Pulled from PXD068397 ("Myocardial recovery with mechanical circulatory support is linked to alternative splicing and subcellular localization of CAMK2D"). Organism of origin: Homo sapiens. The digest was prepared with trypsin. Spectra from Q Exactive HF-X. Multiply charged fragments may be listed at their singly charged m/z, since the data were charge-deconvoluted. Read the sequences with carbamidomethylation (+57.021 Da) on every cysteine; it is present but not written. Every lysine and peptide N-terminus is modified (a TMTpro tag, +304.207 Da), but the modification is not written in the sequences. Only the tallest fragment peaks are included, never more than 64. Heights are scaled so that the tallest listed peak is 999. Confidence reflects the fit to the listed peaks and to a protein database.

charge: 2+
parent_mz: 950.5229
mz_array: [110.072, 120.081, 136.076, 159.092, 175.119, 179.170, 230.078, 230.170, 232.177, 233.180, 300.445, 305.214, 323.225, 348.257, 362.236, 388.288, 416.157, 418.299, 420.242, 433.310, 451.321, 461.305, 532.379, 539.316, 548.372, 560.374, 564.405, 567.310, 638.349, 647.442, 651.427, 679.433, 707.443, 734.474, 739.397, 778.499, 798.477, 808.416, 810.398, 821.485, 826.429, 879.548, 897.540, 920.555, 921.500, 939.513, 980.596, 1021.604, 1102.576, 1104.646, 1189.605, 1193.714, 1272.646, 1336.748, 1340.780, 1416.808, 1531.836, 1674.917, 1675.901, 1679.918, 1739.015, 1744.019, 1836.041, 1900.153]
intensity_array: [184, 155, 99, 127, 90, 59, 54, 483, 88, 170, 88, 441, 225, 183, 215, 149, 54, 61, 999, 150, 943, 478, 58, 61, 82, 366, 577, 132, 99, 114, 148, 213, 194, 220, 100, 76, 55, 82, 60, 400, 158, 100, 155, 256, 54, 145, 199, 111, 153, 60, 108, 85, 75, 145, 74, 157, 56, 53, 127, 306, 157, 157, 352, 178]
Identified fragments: y1 451.32 | y2 564.41 | y4 798.48 | b1 420.24 | b2 567.31 | b3 638.35 | b4 739.40 | b5 826.43 | b6 939.51 | b7 1102.58 | b8 1189.61 | y1-H2O 433.31 | y3-CH4SO 647.44 | y4-CH4SO 734.47 | y5-CH4SO 897.54 | y10-CH4SO 1416.81 | b5-H2O 808.42 | b6-H2O 921.50 | b9-CH4SO 1272.65 | a2 539.32 | immonium F 120.08 | immonium Y 136.08 | intact tag 305.21
Rank 1: N(+0.98)FATSLYSM(+15.99)IK
Reliability: almost certain, 99%
Alternatives: none
Molecular formula: C74[13C]14H140N14[15N]4O25S
Precursor error: +0.2 ppm
Intensity explained: 44%
Bond coverage: 10 of 10
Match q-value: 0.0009
Source protein: Annexin A5 (ANXA5, P08758)
Observed mass: 1899.031 Da
Residues whose order the peaks leave open: none